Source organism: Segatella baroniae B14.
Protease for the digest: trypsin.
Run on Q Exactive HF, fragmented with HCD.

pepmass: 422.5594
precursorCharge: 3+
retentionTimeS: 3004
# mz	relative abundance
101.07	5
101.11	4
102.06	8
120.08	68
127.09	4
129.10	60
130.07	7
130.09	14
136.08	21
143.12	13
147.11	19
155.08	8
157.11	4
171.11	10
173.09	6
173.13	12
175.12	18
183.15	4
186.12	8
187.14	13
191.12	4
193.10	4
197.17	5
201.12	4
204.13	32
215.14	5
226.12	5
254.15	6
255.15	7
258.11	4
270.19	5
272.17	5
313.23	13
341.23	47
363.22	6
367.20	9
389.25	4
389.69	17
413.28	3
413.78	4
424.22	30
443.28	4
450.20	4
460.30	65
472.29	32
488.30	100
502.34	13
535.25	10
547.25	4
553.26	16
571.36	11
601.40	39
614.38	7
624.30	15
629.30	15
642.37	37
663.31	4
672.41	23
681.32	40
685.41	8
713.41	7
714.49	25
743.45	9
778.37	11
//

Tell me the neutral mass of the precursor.
It comes to 1264.656 Da, via (m/z − 1.00728) × 3.

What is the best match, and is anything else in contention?
RIAFPGAEGYGK [good] or RLAFPGAEGYGK [speculative]

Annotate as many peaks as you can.
y1 = 147.11, y2 = 204.13, y3 = 367.20, y4 = 424.22, y5 = 553.26, y6 = 624.30, y7 = 681.32, y8 = 778.37, y8(2+) = 389.69, b2 = 270.19, b3 = 341.23, b4 = 488.30, b6 = 642.37, b7 = 713.41, y1-H2O = 129.10, y1-NH3 = 130.09, y2-H2O = 186.12, y5-H2O = 535.25, y7-H2O = 663.31, b2-NH3(2+) = 127.09, a3 = 313.23, a4 = 460.30, a6 = 614.38, a7 = 685.41, int(PG) = 155.08, int(PGA) = 226.12, int(GAE) = 258.11, K immonium = 101.11, E immonium = 102.06, F immonium = 120.08, Y immonium = 136.08

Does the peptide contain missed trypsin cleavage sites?
n = 1; after R1.

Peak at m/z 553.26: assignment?
The ion y5 gives the peak at m/z 553.26; it corresponds to the last 5 residues (EGYGK), charge 1+.

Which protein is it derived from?
Uncharacterized protein (PBR_1468, D8DTI4), residues 306 to 317 (shared; other genes: 1).